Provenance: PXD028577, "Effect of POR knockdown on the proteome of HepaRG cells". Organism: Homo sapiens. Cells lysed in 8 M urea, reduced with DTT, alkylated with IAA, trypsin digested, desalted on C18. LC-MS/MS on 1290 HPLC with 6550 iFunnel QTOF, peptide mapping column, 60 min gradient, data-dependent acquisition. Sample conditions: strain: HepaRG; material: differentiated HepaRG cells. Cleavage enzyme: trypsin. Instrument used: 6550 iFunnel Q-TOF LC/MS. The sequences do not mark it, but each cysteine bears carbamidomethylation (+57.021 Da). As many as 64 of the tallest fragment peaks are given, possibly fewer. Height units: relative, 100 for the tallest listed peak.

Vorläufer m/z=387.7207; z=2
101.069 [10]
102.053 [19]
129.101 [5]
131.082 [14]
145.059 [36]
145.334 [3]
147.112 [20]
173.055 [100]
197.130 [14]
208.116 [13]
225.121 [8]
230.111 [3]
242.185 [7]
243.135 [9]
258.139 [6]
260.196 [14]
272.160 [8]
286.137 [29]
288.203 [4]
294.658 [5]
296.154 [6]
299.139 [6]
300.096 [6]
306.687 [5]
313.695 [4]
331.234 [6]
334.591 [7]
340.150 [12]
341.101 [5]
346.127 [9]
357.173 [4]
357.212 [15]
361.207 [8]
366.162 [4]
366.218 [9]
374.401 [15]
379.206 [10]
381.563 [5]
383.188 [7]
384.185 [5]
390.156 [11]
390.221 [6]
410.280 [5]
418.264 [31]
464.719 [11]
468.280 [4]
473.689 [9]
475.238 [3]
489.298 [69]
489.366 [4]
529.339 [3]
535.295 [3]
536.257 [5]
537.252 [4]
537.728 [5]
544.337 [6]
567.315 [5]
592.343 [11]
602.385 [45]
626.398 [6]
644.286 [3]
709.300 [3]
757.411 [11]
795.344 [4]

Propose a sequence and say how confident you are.
GDIQTLK
Confidence: probable, 85%
Close rivals: none found

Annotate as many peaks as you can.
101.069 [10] Imm-Q
102.053 [19] unassigned
129.101 [5] y1-H2O
131.082 [14] unassigned
145.059 [36] a2
145.334 [3] unassigned
147.112 [20] y1
173.055 [100] b2
197.130 [14] unassigned
208.116 [13] unassigned
225.121 [8] unassigned
230.111 [3] internal-QT
242.185 [7] y2-H2O
243.135 [9] unassigned
258.139 [6] a3
260.196 [14] y2
272.160 [8] unassigned
286.137 [29] b3
288.203 [4] unassigned
294.658 [5] unassigned
296.154 [6] unassigned
299.139 [6] unassigned
300.096 [6] unassigned
306.687 [5] unassigned
313.695 [4] unassigned
331.234 [6] unassigned
334.591 [7] unassigned
340.150 [12] unassigned
341.101 [5] unassigned
346.127 [9] unassigned
357.173 [4] internal-DIQ
357.212 [15] unassigned
361.207 [8] unassigned
366.162 [4] unassigned
366.218 [9] unassigned
374.401 [15] unassigned
379.206 [10] p-NH3^2
381.563 [5] unassigned
383.188 [7] unassigned
384.185 [5] unassigned
390.156 [11] unassigned
390.221 [6] unassigned
410.280 [5] unassigned
418.264 [31] unassigned
464.719 [11] unassigned
468.280 [4] unassigned
473.689 [9] unassigned
475.238 [3] unassigned
489.298 [69] y4
489.366 [4] unassigned
529.339 [3] unassigned
535.295 [3] unassigned
536.257 [5] unassigned
537.252 [4] unassigned
537.728 [5] unassigned
544.337 [6] unassigned
567.315 [5] unassigned
592.343 [11] unassigned
602.385 [45] y5
626.398 [6] unassigned
644.286 [3] unassigned
709.300 [3] unassigned
757.411 [11] unassigned
795.344 [4] unassigned

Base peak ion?
The peak at m/z 173.055 is b2: the first 2 residues (GD), charge 1+.